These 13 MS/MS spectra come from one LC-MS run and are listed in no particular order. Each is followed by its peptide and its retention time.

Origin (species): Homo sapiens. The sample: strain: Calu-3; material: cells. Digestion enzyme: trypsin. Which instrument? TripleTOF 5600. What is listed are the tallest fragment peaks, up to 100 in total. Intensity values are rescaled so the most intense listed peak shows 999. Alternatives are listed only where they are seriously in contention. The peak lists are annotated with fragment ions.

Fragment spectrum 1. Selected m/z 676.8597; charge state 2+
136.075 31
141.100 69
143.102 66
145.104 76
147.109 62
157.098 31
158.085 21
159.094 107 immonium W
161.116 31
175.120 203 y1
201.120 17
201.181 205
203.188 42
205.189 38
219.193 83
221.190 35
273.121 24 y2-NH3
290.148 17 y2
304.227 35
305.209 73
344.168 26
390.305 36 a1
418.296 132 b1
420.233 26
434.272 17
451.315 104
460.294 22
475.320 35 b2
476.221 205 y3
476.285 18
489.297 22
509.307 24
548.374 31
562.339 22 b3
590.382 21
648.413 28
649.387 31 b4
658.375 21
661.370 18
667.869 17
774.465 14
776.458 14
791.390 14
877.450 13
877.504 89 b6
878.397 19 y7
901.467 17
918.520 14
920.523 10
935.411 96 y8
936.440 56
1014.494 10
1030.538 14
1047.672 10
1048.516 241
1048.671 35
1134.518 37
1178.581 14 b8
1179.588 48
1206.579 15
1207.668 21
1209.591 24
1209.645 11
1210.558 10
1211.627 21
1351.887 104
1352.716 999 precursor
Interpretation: [iTRAQ8plex]-LGSSLDWDR - 0.99
Elution time: 46.3 minutes

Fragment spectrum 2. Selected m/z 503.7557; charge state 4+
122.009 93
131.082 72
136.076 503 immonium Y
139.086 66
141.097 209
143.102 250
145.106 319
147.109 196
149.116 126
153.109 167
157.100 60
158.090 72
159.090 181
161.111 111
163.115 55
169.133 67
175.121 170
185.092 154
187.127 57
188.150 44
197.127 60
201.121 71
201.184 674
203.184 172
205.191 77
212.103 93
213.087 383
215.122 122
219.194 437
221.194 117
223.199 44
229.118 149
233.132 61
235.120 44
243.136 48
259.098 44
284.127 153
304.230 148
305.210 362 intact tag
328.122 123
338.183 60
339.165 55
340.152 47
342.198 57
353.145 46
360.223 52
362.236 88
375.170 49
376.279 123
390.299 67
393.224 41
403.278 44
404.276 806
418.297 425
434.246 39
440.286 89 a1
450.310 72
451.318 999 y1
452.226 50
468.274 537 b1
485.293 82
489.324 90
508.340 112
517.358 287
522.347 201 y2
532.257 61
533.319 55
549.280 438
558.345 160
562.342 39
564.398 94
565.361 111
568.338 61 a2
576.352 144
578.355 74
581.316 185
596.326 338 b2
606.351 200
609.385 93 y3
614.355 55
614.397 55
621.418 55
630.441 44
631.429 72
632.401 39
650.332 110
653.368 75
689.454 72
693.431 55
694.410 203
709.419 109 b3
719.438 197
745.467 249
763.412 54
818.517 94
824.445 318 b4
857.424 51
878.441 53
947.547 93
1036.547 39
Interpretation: [iTRAQ8plex]-YQIDPDAC[Methylthio]FSAK[iTRAQ8plex] - 0.99
Elution time: 52.5 minutes

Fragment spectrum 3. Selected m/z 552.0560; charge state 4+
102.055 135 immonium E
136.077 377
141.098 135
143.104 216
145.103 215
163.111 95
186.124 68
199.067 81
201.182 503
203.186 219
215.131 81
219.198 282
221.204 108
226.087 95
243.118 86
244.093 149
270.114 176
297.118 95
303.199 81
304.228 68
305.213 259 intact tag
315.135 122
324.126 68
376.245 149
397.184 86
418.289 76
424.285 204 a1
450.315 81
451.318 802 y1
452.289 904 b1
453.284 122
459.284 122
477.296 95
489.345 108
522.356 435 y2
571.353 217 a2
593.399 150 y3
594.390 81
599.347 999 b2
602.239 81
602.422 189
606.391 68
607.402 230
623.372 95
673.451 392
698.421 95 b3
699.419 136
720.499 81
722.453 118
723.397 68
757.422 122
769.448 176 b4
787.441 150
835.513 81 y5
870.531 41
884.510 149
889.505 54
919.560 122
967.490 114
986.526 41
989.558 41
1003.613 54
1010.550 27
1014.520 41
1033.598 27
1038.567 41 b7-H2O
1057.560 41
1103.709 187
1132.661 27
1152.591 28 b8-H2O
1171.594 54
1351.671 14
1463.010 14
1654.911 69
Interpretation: [iTRAQ8plex]-FFVADTANEALEAAK[iTRAQ8plex] - 0.99
Elution time: 56.0 minutes

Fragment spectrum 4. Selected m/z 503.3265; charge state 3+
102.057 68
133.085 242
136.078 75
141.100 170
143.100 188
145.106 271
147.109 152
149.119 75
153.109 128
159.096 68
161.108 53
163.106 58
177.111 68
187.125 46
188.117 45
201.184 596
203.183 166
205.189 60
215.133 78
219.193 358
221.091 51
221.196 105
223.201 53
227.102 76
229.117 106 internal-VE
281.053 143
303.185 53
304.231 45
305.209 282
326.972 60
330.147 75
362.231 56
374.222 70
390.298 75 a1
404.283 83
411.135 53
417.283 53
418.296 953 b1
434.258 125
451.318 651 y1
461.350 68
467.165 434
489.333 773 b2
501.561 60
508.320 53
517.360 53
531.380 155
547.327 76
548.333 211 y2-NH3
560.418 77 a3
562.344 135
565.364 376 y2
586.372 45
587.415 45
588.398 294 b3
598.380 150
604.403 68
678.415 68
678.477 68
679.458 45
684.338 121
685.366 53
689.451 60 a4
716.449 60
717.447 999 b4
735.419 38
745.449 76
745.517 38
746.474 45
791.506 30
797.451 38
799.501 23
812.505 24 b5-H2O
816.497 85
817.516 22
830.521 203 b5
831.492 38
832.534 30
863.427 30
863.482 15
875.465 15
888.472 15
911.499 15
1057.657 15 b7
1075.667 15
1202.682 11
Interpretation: [iTRAQ8plex]-LAVEILNK[iTRAQ8plex] - 0.99
Elution time: 51.2 minutes

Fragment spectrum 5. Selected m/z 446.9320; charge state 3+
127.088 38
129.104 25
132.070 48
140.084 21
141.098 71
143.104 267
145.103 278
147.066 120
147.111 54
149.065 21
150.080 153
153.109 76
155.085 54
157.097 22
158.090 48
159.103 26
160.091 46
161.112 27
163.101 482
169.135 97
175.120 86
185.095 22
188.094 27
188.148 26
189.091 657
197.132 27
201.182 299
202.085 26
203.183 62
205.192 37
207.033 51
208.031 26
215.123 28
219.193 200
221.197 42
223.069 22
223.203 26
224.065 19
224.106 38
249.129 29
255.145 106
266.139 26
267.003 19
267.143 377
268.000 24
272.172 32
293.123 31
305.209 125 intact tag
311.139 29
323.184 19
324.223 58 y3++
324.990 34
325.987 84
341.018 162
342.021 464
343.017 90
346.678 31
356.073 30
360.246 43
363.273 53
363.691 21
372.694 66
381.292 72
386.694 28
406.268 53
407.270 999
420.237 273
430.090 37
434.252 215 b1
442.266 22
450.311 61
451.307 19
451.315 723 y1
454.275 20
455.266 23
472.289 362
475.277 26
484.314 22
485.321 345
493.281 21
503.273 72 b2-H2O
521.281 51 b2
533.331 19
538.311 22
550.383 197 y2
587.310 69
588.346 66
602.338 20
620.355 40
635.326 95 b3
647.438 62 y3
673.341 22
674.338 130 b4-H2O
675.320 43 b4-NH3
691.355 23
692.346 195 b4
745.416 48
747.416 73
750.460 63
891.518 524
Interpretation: [iTRAQ8plex]-ESNGPVK[iTRAQ8plex] - 0.99
Elution time: 24.6 minutes

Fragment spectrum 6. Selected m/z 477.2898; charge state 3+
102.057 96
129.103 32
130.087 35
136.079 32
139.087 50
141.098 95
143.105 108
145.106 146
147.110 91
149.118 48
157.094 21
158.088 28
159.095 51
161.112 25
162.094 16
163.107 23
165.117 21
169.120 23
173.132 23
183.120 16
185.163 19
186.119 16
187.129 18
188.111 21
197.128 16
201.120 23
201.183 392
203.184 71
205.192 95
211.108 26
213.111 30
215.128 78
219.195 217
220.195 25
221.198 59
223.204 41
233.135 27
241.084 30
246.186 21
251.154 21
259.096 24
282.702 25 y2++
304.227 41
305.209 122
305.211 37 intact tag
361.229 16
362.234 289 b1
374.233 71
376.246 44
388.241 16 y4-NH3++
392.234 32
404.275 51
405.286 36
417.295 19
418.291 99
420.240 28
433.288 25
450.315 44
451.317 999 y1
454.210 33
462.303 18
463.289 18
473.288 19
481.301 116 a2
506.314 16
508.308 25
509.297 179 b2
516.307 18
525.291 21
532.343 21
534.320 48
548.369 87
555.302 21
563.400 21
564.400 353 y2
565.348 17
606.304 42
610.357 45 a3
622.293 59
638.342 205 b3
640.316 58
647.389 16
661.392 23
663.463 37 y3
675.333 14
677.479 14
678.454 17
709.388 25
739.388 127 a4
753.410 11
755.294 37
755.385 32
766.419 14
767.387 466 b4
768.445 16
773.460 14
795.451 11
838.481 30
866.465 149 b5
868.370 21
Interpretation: [iTRAQ8plex]-GFEEVIK[iTRAQ8plex] - 0.95
Elution time: 42.1 minutes

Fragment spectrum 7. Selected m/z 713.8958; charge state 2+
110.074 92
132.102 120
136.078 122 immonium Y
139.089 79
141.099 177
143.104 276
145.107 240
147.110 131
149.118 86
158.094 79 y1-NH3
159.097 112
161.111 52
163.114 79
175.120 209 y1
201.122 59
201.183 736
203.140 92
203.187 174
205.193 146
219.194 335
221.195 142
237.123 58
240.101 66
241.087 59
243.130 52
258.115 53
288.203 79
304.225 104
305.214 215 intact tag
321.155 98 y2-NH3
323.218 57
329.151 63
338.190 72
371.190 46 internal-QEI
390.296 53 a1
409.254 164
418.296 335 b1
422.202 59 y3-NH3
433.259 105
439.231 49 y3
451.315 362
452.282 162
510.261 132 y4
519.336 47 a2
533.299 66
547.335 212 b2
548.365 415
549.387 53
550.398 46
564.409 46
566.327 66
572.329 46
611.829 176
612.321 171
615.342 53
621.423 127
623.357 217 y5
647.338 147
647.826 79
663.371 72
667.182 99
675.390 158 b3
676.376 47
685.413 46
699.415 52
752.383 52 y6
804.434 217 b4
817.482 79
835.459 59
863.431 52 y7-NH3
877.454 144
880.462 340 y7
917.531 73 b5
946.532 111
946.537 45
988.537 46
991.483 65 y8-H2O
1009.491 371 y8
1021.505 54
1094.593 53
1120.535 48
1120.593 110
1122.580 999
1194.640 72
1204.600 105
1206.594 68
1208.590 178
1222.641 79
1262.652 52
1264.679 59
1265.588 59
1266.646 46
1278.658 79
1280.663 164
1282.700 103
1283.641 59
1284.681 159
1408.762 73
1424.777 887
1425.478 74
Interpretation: [iTRAQ8plex]-LEQEIATYR - 0.99
Elution time: 46.7 minutes

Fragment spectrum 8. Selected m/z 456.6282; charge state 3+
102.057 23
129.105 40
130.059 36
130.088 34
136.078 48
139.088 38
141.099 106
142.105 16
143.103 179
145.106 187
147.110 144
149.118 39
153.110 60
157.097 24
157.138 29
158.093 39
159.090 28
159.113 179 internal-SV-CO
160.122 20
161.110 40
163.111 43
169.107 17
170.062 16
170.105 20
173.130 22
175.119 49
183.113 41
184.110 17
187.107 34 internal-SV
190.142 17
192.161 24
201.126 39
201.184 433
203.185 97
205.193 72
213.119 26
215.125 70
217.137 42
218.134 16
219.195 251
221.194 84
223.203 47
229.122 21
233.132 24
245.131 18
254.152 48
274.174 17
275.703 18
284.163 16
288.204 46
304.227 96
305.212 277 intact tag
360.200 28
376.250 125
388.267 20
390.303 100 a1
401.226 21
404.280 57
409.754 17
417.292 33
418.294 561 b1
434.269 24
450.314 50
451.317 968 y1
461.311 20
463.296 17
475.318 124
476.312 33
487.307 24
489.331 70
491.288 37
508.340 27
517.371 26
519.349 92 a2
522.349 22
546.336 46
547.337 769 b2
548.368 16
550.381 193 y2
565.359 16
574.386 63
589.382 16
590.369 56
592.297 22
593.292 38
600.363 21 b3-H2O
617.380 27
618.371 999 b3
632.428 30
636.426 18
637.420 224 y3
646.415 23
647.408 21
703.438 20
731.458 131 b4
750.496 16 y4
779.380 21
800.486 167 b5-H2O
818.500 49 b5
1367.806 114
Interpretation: [iTRAQ8plex]-LEALSVK[iTRAQ8plex] - 0.99
Elution time: 46.1 minutes

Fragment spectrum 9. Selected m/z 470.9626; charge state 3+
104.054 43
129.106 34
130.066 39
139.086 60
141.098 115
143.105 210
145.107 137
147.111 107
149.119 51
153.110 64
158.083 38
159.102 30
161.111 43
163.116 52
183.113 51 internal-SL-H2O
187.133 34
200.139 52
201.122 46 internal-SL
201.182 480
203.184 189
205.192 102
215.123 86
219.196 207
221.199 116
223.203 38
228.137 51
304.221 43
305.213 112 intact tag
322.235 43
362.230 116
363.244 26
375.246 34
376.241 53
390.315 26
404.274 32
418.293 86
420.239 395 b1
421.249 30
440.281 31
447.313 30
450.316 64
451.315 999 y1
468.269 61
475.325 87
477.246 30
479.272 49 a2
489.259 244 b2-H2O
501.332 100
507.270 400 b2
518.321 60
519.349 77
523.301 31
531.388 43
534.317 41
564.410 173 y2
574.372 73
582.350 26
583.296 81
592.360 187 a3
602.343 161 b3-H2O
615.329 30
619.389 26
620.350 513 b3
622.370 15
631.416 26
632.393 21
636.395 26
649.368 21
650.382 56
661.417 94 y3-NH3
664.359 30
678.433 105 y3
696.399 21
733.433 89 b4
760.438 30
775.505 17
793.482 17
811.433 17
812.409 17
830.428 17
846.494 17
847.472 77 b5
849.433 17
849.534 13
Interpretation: [iTRAQ8plex]-DSLINLK[iTRAQ8plex] - 0.98
Elution time: 43.5 minutes

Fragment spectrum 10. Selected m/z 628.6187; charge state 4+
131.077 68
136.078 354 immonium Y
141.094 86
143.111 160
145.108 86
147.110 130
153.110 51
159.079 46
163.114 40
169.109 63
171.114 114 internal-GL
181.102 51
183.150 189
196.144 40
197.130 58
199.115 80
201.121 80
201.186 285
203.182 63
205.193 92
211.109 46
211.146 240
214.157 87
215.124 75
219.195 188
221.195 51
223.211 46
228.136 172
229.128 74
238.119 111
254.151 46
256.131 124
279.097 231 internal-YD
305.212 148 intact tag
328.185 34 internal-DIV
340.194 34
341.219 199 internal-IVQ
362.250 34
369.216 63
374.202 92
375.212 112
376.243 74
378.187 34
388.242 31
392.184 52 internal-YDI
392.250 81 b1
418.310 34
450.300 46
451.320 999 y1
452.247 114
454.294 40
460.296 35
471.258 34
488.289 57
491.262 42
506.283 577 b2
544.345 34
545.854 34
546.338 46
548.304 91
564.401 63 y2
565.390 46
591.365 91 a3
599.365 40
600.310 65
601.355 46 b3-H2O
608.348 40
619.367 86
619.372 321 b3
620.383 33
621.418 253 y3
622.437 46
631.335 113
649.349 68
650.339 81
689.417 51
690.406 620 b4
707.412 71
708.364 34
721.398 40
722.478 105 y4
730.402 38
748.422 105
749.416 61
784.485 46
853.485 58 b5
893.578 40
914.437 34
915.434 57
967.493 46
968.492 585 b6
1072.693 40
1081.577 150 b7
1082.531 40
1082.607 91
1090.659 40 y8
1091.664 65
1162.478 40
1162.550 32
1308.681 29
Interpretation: [iTRAQ8plex]-SNLAYDIVQLPTGLTGIK[iTRAQ8plex] - 0.99
Elution time: 62.7 minutes

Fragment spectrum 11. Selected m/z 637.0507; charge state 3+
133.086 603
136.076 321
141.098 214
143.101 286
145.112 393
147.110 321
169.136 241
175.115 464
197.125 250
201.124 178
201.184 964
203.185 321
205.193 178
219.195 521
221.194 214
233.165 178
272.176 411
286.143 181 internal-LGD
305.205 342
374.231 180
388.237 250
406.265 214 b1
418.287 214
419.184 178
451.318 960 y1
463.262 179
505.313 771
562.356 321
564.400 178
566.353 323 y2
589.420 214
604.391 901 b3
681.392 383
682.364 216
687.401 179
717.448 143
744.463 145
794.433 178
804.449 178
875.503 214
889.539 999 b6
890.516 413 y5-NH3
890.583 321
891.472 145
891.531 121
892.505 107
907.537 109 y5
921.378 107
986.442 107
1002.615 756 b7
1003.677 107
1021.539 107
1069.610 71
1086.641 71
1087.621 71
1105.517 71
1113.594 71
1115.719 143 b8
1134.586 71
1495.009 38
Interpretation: [iTRAQ8plex]-TVVLGDLLIDDK[iTRAQ8plex] - 0.98
Elution time: 58.8 minutes

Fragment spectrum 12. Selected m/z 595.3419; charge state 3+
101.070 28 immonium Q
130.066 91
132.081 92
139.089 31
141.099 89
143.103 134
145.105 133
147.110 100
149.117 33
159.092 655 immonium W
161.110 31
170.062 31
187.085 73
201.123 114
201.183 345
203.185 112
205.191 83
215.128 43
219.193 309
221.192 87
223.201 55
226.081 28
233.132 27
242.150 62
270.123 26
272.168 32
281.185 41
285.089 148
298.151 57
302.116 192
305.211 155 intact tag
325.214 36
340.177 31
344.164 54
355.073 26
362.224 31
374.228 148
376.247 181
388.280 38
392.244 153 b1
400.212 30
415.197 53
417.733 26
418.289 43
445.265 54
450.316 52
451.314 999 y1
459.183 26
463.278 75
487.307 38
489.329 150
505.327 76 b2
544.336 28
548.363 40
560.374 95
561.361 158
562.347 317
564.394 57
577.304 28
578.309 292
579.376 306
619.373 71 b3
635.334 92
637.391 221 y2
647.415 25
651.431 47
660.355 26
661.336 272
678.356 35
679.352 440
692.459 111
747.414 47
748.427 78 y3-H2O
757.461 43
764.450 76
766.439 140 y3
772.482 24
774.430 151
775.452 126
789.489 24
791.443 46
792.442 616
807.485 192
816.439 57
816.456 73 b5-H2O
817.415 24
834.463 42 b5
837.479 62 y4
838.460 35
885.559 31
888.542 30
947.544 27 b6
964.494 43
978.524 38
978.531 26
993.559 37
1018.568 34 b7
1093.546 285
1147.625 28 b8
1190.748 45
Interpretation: [iTRAQ8plex]-SLNQSLAEWK[iTRAQ8plex] - 0.99
Elution time: 47.1 minutes

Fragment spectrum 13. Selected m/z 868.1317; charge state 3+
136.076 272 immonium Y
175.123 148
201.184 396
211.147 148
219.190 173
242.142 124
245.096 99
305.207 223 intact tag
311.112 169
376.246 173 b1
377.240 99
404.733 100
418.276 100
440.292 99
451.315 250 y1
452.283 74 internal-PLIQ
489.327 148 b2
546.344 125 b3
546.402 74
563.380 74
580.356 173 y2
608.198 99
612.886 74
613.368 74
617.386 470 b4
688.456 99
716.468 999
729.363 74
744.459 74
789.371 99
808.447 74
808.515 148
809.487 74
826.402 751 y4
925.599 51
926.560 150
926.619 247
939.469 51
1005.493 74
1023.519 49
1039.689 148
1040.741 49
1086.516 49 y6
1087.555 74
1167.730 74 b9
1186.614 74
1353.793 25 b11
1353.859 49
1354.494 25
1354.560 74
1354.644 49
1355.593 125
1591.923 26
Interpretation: [iTRAQ8plex]-AIGAVPLIQGEYM[Oxidation]IPC[Methylthio]EK[iTRAQ8plex] - 0.99
Elution time: 59.0 minutes